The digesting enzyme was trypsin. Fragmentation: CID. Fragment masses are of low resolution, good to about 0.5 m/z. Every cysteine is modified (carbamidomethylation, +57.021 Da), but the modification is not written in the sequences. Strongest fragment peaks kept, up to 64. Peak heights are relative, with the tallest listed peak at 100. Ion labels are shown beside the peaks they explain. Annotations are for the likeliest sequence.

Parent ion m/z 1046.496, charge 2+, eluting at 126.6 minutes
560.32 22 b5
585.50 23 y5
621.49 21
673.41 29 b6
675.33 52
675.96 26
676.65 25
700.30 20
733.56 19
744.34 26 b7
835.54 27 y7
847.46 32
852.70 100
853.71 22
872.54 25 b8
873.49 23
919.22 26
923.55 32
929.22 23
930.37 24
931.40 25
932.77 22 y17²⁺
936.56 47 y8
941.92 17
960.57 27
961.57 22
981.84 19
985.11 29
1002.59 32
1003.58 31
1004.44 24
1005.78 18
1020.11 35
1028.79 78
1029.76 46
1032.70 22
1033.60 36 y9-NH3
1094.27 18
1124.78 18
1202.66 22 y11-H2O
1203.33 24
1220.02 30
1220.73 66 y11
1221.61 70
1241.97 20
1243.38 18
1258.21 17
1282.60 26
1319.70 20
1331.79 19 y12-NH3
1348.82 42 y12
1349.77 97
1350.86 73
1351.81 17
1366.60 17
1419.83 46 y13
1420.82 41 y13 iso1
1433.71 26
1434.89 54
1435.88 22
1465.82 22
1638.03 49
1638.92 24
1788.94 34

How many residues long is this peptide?
19 residues.

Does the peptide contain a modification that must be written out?
Yes (a heavy SILAC label on K19).

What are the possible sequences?
DITDDIAQGLNTSYETAEK[+8.0142] [99%]